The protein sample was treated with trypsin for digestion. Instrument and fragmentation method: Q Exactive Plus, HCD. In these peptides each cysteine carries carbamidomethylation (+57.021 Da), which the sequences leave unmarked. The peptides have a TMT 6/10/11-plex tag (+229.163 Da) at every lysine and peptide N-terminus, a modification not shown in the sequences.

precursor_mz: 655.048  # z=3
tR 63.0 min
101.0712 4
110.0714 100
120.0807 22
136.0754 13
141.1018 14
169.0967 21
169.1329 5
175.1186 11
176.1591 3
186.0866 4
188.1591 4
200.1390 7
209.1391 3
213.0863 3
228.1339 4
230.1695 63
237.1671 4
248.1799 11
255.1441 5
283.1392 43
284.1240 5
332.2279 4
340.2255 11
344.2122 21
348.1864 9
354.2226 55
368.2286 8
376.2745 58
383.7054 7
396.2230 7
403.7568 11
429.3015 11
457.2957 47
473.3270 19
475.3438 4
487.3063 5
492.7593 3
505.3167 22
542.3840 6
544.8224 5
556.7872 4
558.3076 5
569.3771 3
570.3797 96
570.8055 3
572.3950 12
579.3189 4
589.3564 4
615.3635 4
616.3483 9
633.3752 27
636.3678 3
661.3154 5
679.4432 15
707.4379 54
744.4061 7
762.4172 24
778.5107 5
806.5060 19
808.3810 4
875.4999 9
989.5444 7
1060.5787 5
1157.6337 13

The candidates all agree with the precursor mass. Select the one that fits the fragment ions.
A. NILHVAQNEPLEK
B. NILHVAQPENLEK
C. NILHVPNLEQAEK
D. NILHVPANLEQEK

(D)

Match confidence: high, 99%
What each peak is:
| m/z | ion |
|---|---|
| 376.2745 | y1 |
| 505.3167 | y2 |
| 633.3752 | y3 |
| 762.4172 | y4 |
| 875.4999 | y5 |
| 989.5444 | y6 |
| 1060.5787 | y7 |
| 1157.6337 | y8 |
| 579.3189 | y8^2+ |
| 344.2122 | b1 |
| 457.2957 | b2 |
| 570.3797 | b3 |
| 707.4379 | b4 |
| 354.2226 | b4^2+ |
| 806.5060 | b5 |
| 403.7568 | b5^2+ |
| 544.8224 | b8^2+ |
| 487.3063 | y2-H2O |
| 615.3635 | y3-H2O |
| 616.3483 | y3-NH3 |
| 744.4061 | y4-H2O |
| 570.8055 | y8-NH3^2+ |
| 429.3015 | a2 |
| 542.3840 | a3 |
| 679.4432 | a4 |
| 778.5107 | a5 |
| 141.1018 | PA-CO internal |
| 169.0967 | PA internal |
| 186.0866 | AN internal |
| 200.1390 | NL-CO internal |
| 228.1339 | NL internal |
| 283.1392 | PAN internal |
| 396.2230 | PANL internal |
| 101.0712 | Imm-Q |
| 110.0714 | Imm-H |
| 230.1695 | whole tag |